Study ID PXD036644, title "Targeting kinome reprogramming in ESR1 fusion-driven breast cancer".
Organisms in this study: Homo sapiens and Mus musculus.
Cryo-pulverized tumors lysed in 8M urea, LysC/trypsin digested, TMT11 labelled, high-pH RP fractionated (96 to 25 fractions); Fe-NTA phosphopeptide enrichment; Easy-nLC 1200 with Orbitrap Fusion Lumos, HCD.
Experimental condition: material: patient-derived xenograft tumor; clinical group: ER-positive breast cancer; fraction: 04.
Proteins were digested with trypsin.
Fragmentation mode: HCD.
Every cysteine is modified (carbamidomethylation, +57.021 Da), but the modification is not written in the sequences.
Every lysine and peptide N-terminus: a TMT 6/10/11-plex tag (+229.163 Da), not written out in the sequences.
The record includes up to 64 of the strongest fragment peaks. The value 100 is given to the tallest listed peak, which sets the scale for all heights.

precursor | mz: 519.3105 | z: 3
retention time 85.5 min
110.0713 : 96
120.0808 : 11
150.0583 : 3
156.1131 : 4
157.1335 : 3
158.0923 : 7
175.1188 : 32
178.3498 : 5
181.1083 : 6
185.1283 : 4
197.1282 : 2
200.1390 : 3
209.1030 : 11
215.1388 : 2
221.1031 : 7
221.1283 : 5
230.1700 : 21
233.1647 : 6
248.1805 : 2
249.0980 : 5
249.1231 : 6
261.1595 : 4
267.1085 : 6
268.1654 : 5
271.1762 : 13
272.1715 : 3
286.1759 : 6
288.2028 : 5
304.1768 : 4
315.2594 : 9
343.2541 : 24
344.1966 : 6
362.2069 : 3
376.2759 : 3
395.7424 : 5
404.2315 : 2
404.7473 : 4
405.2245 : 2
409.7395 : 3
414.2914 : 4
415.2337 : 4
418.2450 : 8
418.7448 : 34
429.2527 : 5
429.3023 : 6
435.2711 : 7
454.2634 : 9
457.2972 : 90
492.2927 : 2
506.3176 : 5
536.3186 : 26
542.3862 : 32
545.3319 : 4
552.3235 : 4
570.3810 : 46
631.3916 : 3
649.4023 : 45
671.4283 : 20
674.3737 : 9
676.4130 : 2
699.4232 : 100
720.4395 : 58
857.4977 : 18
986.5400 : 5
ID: INIEHALTFLR
Chance of being right: 0.99
Modifications: only the fixed ones
Elemental formula: C69[13C]4H119N18[15N]O18
Bond coverage: 10 of 10
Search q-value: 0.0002
From protein: Nesprin-2 (SYNE2, Q8WXH0)
Protein positions: 92-102
Taxon: Homo sapiens
Precursor neutral mass: 1554.910 Da
Interpreted peaks:
  110.0713 imm H
  120.0808 imm F
  157.1335 AL-CO internal
  158.0923 y1-NH3
  175.1188 y1
  181.1083 HA-CO internal
  185.1283 AL internal
  197.1282 LT-H2O internal
  209.1030 HA internal
  215.1388 LT internal
  221.1283 TF-CO internal
  230.1700 intact tag
  233.1647 FL-CO internal
  249.0980 EH-H2O internal
  249.1231 TF internal
  261.1595 FL internal
  267.1085 EH internal
  268.1654 ALT-H2O internal
  271.1762 y2-NH3
  286.1759 ALT internal
  288.2028 y2
  315.2594 a1
  343.2541 b1
  344.1966 LTF-H2O internal
  362.2069 LTF internal
  405.2245 y10+++
  409.7395 b5-H2O++
  418.2450 y3-NH3
  418.7448 b5++
  429.2527 y7++
  429.3023 a2
  435.2711 y3
  454.2634 b6++
  457.2972 b2
  536.3186 y4
  542.3862 a3
  552.3235 b8-H2O++
  570.3810 b3
  631.3916 y5-H2O
  649.4023 y5
  671.4283 a4
  699.4232 b4
  720.4395 y6
  857.4977 y7
  986.5400 y8